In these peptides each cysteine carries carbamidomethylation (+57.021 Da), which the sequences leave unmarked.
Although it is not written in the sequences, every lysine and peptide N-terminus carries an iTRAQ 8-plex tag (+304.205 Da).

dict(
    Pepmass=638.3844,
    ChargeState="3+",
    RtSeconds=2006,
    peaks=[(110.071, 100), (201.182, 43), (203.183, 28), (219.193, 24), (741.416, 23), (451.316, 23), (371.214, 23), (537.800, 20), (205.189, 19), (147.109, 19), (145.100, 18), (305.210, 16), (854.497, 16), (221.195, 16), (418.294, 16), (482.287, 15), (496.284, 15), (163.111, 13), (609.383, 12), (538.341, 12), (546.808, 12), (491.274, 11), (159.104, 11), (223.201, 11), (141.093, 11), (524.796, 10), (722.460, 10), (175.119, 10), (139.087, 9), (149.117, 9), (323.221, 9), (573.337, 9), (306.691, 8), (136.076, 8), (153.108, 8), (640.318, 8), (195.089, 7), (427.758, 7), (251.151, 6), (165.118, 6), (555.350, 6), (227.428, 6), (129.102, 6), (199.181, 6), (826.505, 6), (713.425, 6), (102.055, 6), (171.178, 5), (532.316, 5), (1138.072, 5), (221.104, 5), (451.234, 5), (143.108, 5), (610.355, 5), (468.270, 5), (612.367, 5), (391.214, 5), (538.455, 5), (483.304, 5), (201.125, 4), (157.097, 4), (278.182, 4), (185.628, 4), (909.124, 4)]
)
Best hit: LHGEIHTVIASK, probability 99%
Monoisotopic mass: 1912.1356 Da
Share of listed intensity explained: 45%
Measured neutral mass: 1912.131 Da
Interpreted peaks: 102.055 is imm E; 110.071 is imm H; 251.151 is internal-IH; 278.182 is b2++; 305.210 is intact tag; 306.691 is b3++; 371.214 is b4++; 418.294 is b1; 427.758 is b5++; 451.316 is y1; 496.284 is b6++; 537.800 is b7-H2O++; 538.341 is y2; 546.808 is b7++; 555.350 is b2; 609.383 is y3; 612.367 is b3; 713.425 is a4; 722.460 is y4; 741.416 is b4; 826.505 is a5; 854.497 is b5

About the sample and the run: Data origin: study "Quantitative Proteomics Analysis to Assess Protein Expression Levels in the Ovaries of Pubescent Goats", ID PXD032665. Species: Capra hircus. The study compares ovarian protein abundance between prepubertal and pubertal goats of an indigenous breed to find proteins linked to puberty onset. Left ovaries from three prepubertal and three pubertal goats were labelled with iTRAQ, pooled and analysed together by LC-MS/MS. Sample conditions: strain: Anhui white goat; material: ovary; itraq mix: prepubertal and pubertal ovaries. Proteolysis was carried out with trypsin. The instrument used was Q Exactive HF.